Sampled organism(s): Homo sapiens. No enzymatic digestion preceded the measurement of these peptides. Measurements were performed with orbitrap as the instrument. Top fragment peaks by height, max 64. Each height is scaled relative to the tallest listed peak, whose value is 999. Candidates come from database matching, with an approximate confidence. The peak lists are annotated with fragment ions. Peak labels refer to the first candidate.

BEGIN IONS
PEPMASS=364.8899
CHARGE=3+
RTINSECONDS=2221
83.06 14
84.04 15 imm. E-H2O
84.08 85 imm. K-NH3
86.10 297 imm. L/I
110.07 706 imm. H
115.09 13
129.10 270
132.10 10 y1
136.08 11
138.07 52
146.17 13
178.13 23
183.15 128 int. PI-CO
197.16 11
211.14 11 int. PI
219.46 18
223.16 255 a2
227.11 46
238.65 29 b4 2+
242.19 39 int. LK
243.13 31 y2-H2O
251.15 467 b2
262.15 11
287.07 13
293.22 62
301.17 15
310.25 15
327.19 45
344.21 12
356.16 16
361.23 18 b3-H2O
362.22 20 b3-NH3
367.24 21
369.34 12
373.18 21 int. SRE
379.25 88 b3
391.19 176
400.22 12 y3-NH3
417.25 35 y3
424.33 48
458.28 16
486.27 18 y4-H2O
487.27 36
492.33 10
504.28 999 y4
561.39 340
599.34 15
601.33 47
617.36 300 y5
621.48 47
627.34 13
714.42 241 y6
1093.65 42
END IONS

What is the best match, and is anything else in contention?
HLKPISREL, probability 0.99